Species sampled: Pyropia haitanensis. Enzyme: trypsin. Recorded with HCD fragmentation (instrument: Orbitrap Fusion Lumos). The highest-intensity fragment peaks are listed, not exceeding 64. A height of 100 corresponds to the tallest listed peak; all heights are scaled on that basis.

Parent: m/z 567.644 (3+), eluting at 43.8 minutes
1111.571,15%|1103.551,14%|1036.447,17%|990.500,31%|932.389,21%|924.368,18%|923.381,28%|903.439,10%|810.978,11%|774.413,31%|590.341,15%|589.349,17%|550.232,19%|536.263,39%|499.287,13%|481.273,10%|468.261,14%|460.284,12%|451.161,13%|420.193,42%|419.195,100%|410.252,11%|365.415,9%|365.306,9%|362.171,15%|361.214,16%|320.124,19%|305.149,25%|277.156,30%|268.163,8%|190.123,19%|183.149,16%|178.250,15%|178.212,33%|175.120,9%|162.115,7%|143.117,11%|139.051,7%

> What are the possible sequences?
VASVAAVLSEGQEVSVR
Estimated confidence: 0.99

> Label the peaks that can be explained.
175.120 [y1]; 361.214 [y3]; 460.284 [y4]; 774.413 [y7]; 903.439 [y8]; 990.500 [y9]; 1103.551 [y10]; 499.287 [b6]; 481.273 [b6-H2O]; 143.117 [a2]

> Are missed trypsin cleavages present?
None.

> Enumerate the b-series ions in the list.
b6.